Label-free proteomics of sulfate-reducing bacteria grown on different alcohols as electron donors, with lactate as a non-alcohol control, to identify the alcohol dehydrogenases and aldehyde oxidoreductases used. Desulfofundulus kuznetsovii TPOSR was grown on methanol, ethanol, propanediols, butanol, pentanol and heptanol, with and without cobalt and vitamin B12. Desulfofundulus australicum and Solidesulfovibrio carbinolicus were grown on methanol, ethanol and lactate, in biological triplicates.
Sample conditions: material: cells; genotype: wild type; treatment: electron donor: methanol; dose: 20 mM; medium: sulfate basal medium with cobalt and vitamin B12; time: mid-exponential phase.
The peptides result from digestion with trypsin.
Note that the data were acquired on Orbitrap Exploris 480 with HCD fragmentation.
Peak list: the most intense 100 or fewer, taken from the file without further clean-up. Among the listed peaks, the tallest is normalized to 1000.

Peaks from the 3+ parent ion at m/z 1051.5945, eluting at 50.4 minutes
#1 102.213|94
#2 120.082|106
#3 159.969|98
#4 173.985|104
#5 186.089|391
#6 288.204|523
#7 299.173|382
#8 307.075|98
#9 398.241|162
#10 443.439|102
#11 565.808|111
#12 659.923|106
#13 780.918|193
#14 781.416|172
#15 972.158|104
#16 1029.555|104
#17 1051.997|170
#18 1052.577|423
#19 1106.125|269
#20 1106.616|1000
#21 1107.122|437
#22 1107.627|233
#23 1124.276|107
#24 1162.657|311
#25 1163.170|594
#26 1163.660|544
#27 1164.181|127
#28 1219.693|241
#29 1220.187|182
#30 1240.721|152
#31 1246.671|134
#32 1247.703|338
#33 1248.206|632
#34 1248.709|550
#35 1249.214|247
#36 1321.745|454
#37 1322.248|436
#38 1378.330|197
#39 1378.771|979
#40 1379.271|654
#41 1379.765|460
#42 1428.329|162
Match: ANLVNFGILPLLLVDKADYDRIPAGADIR [fairly high]
Modifications: none
Calculated mass: 3151.7394 Da
Mass error: +7.1 ppm
Matched intensity: 34%
Bond coverage: 9 of 28
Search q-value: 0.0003
Protein: Aconitate hydratase A (C3Y92_03145, A0A4P6HY93)
Protein positions: 562-590
Precursor neutral mass: 3151.762 Da
Residues whose order the peaks leave open: A1-N2, N5-F6, G7-I8, P10-D15, K16-D18, Y19-D27, I28-R29
Fragment assignments: 288.204 [y2+], 1246.671 [y11+], 780.918 [y14++], 1106.125 [y20++], 1162.657 [y21++], 1247.703 [y23++], 186.089 [b2+], 299.173 [b3+], 398.241 [b4+], 120.082 [Imm-F], 781.416 [y14++ M+1], 1248.206 [y23++ M+1], 1248.709 [y23++ M+2], 1249.214 [y23++ M+3]